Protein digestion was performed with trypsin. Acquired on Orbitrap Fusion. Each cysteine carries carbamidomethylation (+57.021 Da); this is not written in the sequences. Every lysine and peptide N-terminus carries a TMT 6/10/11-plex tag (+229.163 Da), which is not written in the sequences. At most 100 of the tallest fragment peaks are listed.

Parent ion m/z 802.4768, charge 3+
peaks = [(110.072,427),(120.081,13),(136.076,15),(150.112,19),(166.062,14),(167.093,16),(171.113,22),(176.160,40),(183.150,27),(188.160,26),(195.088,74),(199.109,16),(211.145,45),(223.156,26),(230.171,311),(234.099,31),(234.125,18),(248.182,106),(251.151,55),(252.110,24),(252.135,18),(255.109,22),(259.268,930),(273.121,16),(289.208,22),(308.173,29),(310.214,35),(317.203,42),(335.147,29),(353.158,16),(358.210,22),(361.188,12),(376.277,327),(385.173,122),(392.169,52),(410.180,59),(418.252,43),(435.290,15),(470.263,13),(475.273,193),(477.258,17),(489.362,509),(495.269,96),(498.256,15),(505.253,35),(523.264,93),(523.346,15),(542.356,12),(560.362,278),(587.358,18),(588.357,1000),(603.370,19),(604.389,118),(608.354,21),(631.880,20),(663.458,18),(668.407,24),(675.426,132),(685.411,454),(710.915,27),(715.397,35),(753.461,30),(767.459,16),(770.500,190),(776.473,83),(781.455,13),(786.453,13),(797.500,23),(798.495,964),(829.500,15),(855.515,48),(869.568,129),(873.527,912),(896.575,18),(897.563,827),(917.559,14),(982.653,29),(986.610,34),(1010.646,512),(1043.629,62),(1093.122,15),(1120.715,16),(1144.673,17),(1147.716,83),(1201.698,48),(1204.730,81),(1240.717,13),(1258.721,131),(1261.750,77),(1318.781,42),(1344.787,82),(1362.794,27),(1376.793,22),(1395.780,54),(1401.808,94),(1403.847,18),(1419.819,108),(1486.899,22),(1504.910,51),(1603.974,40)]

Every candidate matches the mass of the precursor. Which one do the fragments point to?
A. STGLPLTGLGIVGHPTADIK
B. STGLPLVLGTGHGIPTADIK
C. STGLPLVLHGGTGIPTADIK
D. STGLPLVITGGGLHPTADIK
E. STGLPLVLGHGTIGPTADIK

Best fit: C

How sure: 0.99
Fragment assignments: 588.357 b4, 798.495 b6, 873.527 y6, 897.563 b7, 1010.646 b8, 489.362 y2, 685.411 b5, 110.072 imm H, 376.277 y1, 230.171 whole tag, 560.362 a4, 475.273 b3, 770.500 a6, 675.426 y4, 1258.721 y11, 869.568 a7, 385.173 internal PTAD, 604.389 y3, 1419.819 b13, 1401.808 b13-H2O, 776.473 y5, 1147.716 b9, 1344.787 b12-H2O, 1204.730 b10, 1261.750 b11, 195.088 internal HG, 1043.629 y8, 251.151 internal LH, 1395.780 y12, 1201.698 y10, 855.515 y6-H2O, 211.145 internal LP, 418.252 b2, 317.203 b1, 310.214 internal PLV, 986.610 y7, 982.653 a8, 308.173 internal LHG, 1362.794 b12, 183.150 internal LP-CO, 223.156 internal LH-CO, 252.110 internal HGG, 171.113 internal GL, 289.208 a1, 587.358 y3-NH3, 1144.673 y9, 353.158 internal HGGT, 167.093 internal HG-CO, 199.109 internal PT, 273.121 internal GGTG, 498.256 internal PTADI, 1240.717 y11-H2O